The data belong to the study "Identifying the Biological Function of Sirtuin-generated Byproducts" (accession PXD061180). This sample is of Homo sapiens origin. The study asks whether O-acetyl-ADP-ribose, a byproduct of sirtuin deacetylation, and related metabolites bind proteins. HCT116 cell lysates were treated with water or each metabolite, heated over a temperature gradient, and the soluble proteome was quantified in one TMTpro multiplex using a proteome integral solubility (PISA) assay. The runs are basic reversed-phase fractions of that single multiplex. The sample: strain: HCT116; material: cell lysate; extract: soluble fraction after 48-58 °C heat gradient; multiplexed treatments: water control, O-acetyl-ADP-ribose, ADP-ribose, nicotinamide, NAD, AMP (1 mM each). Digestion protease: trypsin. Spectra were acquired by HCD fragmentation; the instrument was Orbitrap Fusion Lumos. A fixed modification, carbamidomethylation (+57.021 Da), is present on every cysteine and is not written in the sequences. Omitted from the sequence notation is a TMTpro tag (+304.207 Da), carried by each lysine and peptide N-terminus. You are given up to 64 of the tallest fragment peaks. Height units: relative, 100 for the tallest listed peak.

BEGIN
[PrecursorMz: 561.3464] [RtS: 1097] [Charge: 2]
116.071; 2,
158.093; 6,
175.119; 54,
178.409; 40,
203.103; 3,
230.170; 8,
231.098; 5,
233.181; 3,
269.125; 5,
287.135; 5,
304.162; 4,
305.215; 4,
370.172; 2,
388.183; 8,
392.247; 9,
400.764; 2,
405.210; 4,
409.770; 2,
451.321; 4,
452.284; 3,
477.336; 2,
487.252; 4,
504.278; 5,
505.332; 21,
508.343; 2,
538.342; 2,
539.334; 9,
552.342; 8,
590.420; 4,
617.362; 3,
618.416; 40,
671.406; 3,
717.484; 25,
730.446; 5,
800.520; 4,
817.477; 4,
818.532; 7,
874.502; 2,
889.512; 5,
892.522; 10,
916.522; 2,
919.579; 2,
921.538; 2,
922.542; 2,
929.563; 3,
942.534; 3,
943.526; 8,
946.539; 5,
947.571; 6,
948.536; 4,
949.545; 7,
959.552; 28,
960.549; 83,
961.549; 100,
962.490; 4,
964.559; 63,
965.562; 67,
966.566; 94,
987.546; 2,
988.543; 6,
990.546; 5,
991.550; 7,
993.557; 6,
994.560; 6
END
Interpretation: SLIVTER
Chance of being right: 0.99
Mods: only the fixed ones; Calculated mass: 1120.6777 Da; Mass error: +0.5 ppm; Bond coverage: 6 of 6; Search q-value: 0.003; Protein's organism: Homo sapiens
Fragment assignments:
175.119 y1
304.162 y2
405.210 y3
504.278 y4
617.362 y5
730.446 y6
392.247 b1
505.332 b2
618.416 b3
717.484 b4
818.532 b5
947.571 b6
158.093 y1-NH3
287.135 y2-NH3
388.183 y3-NH3
487.252 y4-NH3
800.520 b5-H2O
929.563 b6-H2O
477.336 a2
590.420 a3
919.579 a6
552.342 precursor-H2O^2
305.215 intact tag